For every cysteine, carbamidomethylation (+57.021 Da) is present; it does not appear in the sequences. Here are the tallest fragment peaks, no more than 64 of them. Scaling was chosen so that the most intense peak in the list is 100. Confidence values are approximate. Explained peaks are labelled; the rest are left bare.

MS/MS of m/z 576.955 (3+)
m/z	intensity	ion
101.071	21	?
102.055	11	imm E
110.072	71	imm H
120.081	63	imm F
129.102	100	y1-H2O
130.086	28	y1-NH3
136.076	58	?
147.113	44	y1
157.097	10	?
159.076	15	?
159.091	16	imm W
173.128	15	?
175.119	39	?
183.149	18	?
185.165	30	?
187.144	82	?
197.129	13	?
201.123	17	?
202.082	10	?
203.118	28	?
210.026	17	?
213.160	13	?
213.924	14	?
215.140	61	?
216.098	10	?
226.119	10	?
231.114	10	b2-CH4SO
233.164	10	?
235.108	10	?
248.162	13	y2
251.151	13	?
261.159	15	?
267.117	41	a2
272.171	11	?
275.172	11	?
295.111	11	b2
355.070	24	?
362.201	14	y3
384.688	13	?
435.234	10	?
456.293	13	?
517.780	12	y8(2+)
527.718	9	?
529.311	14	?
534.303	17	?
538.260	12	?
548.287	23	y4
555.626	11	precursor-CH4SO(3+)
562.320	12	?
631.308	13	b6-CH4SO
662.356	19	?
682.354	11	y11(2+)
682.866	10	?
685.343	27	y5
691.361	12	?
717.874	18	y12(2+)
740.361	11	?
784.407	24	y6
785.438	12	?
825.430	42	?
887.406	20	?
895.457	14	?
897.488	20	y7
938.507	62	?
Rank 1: M(+15.99)FASELHLVHWNTK (prob. 0.99)
Matched intensity: 40%; Cleavages seen: 10 of 13; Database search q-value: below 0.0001; Precursor neutral mass: 1727.843 Da

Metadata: In terms of species, the sample is from Dreissena rostriformis bugensis. Experimental condition: material: digestive gland. Enzyme: trypsin. Spectra from Q Exactive HF-X.